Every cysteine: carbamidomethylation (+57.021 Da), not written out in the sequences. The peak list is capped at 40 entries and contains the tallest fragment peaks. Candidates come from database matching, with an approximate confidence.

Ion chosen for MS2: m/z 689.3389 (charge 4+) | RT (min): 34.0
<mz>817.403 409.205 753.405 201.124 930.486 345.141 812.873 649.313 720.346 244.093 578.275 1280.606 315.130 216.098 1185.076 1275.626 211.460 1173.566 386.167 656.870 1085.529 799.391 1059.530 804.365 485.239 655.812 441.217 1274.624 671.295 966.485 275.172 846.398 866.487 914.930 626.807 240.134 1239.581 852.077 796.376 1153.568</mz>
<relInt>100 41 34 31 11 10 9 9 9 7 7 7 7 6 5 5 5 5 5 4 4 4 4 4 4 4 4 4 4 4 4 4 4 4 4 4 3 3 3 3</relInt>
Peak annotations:
441.22: y3 +M(ox)FK
578.28: y4 +H
649.31: y5 +A
720.35: y6 +A
817.40: y7 +P
409.21: y7++
930.49: y8 +L
1059.53: y9 +E
1173.57: y10 +N
1274.62: y11 +T
846.40: y16++
914.93: y17++ +H
1185.08: y22++
852.08: y24+++ +GQ
201.12: b2 +TV
753.41: y7-CH4SO
866.49: y8-CH4SO
240.13: b3-H2O
216.10: internal-TN
244.09: internal-NE
315.13: internal-GQE
345.14: internal-TNE
386.17: internal-GQEA
671.30: internal-PAAHM(ox)F
1275.63: y11 isotope
Possible identities:
- TVGQEAVQIHGGM(ox)GVTNELPAAHM(ox)FK - near certain
PTMs: oxidation on M13 and oxidation on M24 | Monoisotopic mass: 2753.3265 Da | Backbone bonds with an ion: 13 of 25 | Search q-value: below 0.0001 | Protein's organism: Cupriavidus necator | Measured neutral mass: 2753.326 Da

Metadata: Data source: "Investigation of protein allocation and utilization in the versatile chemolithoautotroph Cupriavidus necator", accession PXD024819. Sample organism: Cupriavidus necator H16. Experimental condition: strain: H16 (DSM 428); genome: GCA_000009285.2; material: whole cells; setting: chemostat steady state; medium: minimal medium, ammonium limitation (fructose carbon source); dilution rate: 0.25 per hour. Enzyme: trypsin. Instrument and fragmentation method: Q Exactive HF, HCD.